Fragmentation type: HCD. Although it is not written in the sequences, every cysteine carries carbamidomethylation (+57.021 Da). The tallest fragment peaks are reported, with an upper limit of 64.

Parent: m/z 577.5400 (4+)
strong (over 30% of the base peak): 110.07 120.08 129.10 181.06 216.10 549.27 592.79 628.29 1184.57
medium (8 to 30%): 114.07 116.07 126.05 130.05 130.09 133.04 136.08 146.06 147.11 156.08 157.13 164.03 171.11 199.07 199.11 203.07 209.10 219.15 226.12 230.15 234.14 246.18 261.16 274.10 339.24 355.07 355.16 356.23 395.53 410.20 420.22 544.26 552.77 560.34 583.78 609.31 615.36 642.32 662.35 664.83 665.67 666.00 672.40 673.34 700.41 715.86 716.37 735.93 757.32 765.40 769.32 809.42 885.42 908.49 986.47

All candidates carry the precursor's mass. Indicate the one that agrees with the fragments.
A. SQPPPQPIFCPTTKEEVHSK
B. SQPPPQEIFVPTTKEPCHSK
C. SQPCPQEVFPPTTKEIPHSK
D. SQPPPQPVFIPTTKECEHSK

B

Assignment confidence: firm
What each peak is: imm(H) 110.07; imm(F) 120.08; y(1)-H2O 129.10; y(1)-NH3 130.09; imm(C(cam)) 133.04; y(1) 147.11; int PT-CO 171.11; b(2)-NH3 199.07; int PT 199.11; b(2) 216.10; int QP 226.12; int TK 230.15; y(2) 234.14; int IF 261.16; int PQE 355.16; y(10)^3 395.53; b(4) 410.20; int QPPP 420.22; y(9)^2 544.26; int PPPQE 549.27; y(10)-H2O^2 583.78; y(10)^2 592.79; y(5) 628.29; y(11)^2 642.32; int PPPQEI 662.35; y(17)^3 665.67; y(17)^3 13C 666.00; y(12)^2 715.86; y(6) 757.32; y(7) 885.42; y(8) 986.47; y(10) 1184.57